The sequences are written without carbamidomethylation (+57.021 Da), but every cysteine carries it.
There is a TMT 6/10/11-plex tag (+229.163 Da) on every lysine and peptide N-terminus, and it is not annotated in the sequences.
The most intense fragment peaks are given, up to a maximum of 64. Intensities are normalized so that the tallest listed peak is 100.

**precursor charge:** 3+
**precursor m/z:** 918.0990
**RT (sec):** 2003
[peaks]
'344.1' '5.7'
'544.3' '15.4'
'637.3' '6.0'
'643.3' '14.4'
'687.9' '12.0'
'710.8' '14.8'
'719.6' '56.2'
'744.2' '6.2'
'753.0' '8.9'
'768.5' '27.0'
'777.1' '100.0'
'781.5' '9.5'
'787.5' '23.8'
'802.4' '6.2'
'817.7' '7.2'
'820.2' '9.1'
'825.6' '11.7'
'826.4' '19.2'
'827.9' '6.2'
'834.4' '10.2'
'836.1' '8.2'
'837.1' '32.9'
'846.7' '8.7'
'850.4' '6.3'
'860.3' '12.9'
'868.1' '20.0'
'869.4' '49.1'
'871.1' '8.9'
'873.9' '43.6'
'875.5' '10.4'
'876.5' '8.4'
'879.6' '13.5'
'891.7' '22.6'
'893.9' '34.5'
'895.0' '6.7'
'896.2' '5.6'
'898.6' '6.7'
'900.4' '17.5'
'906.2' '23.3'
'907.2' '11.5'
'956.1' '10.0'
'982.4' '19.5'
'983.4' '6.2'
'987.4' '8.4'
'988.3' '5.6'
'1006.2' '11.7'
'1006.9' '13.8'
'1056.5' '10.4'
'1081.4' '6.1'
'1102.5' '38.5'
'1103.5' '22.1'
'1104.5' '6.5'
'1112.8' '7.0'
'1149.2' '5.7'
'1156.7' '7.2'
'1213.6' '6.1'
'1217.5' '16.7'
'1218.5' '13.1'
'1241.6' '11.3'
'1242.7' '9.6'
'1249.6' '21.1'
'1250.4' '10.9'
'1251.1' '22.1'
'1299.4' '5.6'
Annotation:
637.3: y4
781.5: y6 +GS
982.4: y8 +NS
1081.4: y9 +V
768.5: y12++ +RMS[+79.9663]
826.4: y13++ +D
344.1: b1 +N
544.3: b3 +SL
643.3: b4 +V
987.4: b8
1102.5: b9 +D
1217.5: b10 +D
753.0: b12++ +RM
850.4: y7-H2O
719.6: y12-H3PO4++
777.1: y13-H3PO4++
834.4: y14-H3PO4++
956.1: y17-H3PO4++
787.5: b13-H3PO4++
837.1: b14-H3PO4++
893.9: b15-H3PO4++
983.4: y8 M+1
988.3: b8 M+1
1103.5: b9 M+1
1218.5: b10 M+1
Top hit: NSLVTGGEDDRMS[+79.9663]VNSGSSSSK, very high
Modifications: phosphorylation on S13
Theoretical neutral mass: 2751.2788 Da
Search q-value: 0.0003
Protein match: Cohesin subunit SA-1 (STAG1, Q8WVM7)
Residues: 1050-1071
Taxon: Homo sapiens
Precursor neutral mass: 2751.275 Da
Order not fixed by the main ion series: S2-L3, T5-E8, R11-M12, N15-S16, G17-S18, S19-K22

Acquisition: Derived from Homo sapiens. Sample details: strain: HEK293T; material: cells; extract: phosphopeptide enrichment (Fe-NTA); fraction: 5. The digestion used trypsin. MS instrument: Orbitrap Fusion Lumos | fragmentation: CID. Fragment masses are of low resolution, good to about 0.5 m/z.